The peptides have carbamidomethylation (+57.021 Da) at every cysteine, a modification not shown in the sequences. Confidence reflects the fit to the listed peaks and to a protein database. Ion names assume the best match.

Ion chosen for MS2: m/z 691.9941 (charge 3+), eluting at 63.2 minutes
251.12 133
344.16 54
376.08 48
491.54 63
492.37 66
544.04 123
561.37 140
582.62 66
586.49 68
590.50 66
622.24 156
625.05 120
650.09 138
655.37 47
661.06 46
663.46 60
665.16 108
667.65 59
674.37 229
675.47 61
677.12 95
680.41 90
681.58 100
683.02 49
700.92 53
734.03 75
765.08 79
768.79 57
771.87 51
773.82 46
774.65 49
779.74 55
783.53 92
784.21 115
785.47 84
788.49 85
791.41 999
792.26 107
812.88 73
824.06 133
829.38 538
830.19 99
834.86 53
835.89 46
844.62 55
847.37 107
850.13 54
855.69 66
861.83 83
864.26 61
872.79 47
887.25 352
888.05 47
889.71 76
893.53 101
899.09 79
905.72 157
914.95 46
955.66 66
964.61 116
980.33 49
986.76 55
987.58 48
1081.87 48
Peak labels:
561.37 → y5
674.37 → y6
788.49 → y7
889.71 → y8
590.50 → b5
893.53 → b8
700.92 → b12(2+)
783.53 → y14-18(2+)
344.16 → b3-18
675.47 → y6 13C
Leading candidate: FVDEVGDMYETNIDSVLK, probability 0.90
Matched intensity: 14%

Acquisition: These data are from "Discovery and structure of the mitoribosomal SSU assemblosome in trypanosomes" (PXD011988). The sample was prepared from Trypanosoma brucei brucei TREU927. Reduction (TCEP), alkylation (iodoacetamide), Lys-C and trypsin digestion, Sep-Pak tC18 cleanup; LC-MS/MS on LTQ Orbitrap Elite, 120,000 resolution MS1, ion trap fragmentation. The sample was digested using trypsin. What were the spectra measured on? LTQ Orbitrap Elite. The fragment scans are low resolution (about ±0.5 m/z).